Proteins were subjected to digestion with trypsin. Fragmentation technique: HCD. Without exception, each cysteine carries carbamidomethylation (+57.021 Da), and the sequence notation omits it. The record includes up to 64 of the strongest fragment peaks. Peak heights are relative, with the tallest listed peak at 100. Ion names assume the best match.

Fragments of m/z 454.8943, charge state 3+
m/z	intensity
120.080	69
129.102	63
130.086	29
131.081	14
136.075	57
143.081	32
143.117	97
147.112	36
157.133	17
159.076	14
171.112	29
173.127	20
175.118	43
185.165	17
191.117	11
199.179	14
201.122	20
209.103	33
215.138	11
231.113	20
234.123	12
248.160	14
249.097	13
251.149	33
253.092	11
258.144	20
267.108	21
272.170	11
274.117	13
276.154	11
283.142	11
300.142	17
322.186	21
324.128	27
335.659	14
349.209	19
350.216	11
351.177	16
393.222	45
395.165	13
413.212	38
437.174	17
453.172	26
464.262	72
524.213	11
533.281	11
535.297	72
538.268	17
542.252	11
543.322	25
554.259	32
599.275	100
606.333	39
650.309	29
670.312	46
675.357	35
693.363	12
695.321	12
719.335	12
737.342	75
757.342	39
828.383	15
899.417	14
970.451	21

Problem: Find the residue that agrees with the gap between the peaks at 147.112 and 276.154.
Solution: The two peaks differ by 129.042; this matches glutamate (E), residue mass 129.043.

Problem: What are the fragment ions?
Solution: 129.102 y1-H2O+; 130.086 y1-NH3+; 131.081 internal AS-CO; 143.081 b1+; 147.112 y1+; 159.076 internal AS; 209.103 internal HA; 249.097 internal EH-H2O; 251.149 internal LH; 258.144 y2-H2O+; 267.108 internal EH; 276.154 y2+; 300.142 y5++; 322.186 internal LHA; 324.128 internal GEH; 335.659 y6++; 351.177 internal HAAA; 393.222 b3+; 395.165 internal AGEH; 413.212 y3+; 453.172 internal GEHE; 464.262 b4+; 535.297 b5+; 542.252 y4+; 554.259 y11++; 599.275 y5+; 606.333 b6+; 670.312 y6+; 675.357 b7-H2O+; 693.363 b7+; 757.342 y7+; 828.383 y8+; 899.417 y9+; 970.451 y10+

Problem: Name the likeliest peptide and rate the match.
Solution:
* [Carbamyl]-VLHAAASAGEHEK - 0.99

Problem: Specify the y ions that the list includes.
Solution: y1, y2, y3, y4, y5, y6, y7, y8, y9, y10 and y11.

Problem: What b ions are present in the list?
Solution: b1, b3, b4, b5, b6 and b7.

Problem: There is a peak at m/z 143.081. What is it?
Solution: At m/z 143.081 the ion is b1+, which denotes the first residue (V), charge 1+.

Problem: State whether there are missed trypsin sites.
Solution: Missed sites: 0.